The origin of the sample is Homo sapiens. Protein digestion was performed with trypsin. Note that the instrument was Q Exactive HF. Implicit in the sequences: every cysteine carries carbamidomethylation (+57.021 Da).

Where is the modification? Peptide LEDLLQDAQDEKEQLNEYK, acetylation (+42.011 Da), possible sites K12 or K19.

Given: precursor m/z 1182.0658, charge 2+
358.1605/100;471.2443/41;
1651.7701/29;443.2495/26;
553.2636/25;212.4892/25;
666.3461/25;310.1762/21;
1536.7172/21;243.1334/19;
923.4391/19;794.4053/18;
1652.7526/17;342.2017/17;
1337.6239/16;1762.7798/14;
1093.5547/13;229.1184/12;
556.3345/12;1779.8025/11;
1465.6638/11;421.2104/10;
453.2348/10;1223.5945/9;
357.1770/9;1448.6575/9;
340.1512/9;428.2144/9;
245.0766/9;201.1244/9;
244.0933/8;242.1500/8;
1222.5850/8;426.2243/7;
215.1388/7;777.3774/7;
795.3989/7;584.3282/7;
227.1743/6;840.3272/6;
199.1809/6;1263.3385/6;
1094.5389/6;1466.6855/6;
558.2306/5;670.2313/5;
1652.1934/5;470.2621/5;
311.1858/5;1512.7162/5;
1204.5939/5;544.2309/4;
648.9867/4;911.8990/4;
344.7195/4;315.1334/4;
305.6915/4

What is seen for y(2) at 310.1762, y(4) at 553.2636 and y(5) at 666.3461 fits K12 and does not fit K19. The site is K12, that is, LEDLLQDAQDEK[Acetyl]EQLNEYK.

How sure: confident, 99%
Matched peaks:
199.1809	internal-LL-CO
201.1244	internal-DL-CO
215.1388	a(2)
227.1743	internal-LL
229.1184	internal-DL
242.1500	internal-LQ
243.1334	b(2)
244.0933	internal-QD
245.0766	internal-ED
310.1762	y(2)
340.1512	b(3)-H2O
342.2017	internal-DLL
357.1770	internal-LQD
358.1605	b(3)
421.2104	y(3)-H2O
428.2144	internal-K[Acetyl]EQ
443.2495	a(4)
453.2348	b(4)-H2O
470.2621	internal-DLLQ
471.2443	b(4)
553.2636	y(4)
556.3345	a(5)
584.3282	b(5)
666.3461	y(5)
777.3774	y(6)-NH3
794.4053	y(6)
923.4391	y(7)
1093.5547	y(8)
1204.5939	y(9)-H2O
1222.5850	y(9)
1223.5945	y(9) isotope
1337.6239	y(10)
1448.6575	y(11)-NH3
1465.6638	y(11)
1536.7172	y(12)
1762.7798	y(14)-NH3
1779.8025	y(14)